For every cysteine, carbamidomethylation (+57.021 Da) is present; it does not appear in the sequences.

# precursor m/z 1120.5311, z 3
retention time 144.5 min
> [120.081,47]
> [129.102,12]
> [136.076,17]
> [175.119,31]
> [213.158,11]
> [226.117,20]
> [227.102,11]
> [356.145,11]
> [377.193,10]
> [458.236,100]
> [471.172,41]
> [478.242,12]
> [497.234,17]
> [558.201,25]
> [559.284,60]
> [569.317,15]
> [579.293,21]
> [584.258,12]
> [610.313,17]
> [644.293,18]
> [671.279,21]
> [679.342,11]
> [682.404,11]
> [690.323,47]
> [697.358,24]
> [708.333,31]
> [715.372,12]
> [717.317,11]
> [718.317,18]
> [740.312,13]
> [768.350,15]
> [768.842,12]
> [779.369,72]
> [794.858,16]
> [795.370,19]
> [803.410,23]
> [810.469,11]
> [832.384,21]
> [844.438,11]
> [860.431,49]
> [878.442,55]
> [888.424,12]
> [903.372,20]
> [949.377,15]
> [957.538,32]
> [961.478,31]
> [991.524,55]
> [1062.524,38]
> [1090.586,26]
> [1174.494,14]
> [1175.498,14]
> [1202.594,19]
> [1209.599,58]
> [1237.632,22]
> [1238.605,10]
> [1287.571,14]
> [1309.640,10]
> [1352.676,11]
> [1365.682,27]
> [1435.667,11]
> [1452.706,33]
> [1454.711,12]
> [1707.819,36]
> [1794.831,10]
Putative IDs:
  SPEDELS(+27.99)YPQLFTAGMLSGVFTTGIMTPGER - weak
Peaks accounted for: 120.081 [Imm-F], 136.076 [Imm-Y], 175.119 [y_1], 226.117 [internal-PQ], 227.102 [internal-PE], 458.236 [y_4], 471.172 [internal-PEDE], 558.201 [b_5], 559.284 [y_5], 584.258 [internal-PEDEL], 690.323 [y_6], 803.410 [y_7], 860.431 [y_8], 949.377 [b_8], 961.478 [y_9], 1062.524 [y_10], 1174.494 [b_10], 1175.498 [b_10 isotope], 1209.599 [y_11], 1287.571 [b_11], 1365.682 [y_13], 1452.706 [y_14]

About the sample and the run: This sample is of Mus musculus origin. Conditions of this sample: genotype: wild type; material: heart; extract: integral membrane fraction (carbonate-extracted); time: adult. Digestion protease: trypsin.